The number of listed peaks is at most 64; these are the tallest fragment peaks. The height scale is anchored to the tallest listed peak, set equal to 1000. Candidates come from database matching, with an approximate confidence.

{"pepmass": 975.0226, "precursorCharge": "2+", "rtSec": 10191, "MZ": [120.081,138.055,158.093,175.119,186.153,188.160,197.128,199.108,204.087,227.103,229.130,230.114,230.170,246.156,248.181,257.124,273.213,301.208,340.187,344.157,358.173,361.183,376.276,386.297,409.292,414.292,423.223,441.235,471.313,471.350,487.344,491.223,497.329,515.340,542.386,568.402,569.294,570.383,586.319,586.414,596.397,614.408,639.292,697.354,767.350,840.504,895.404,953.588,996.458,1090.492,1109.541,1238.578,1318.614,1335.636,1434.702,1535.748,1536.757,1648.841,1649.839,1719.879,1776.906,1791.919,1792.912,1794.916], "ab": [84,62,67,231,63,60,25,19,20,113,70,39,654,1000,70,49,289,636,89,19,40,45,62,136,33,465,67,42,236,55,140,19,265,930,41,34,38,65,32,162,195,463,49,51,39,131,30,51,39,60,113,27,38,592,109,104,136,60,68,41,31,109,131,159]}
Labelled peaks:
175.12  y1 +R
246.16  y2 +A
361.18  y3 +D
639.29  y5 +MF
767.35  y6 +Q
895.40  y7 +Q
996.46  y8 +T
1109.54  y9 +L
1238.58  y10 +E
1335.64  y11 +P
1434.70  y12 +V
1535.75  y13 +T
1648.84  y14 +L
301.21  b1 +(tmt)-A
414.29  b2 +L
515.34  b3 +T
614.41  b4 +V
840.50  b6 +PE
953.59  b7 +L
158.09  y1-NH3
229.13  y2-NH3
344.16  y3-NH3
491.22  y4-NH3
1318.61  y11-NH3
497.33  b3-H2O
596.40  b4-H2O
273.21  a1
386.30  a2
487.34  a3
586.41  a4
197.13  internal VP
199.11  internal PE-CO
227.10  internal PE
230.11  internal TQ
257.12  internal QQ
340.19  internal PEL
358.17  internal TQQ
441.24  internal PELT
569.29  internal PELTQ
697.35  internal PELTQQ
120.08  immonium F
230.17  tag ion
1536.76  y13 M+1
1649.84  y14 M+1
Candidate peptides: {"(tmt)-ALTVPELTQQMFDAR": "confident"}
Modifications: a TMT 6/10/11-plex tag on the N-terminus
Elemental formula: C83[13C]4H142N21[15N]O26S
Calculated monoisotopic mass: 1948.0291 Da
Precursor mass error: +0.8 ppm
Bond coverage: 13 of 14
Species: Homo sapiens

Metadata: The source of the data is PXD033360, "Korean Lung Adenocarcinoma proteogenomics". Organism: Homo sapiens. The enzyme used for digestion was trypsin. How were the spectra acquired? On Q Exactive, using HCD.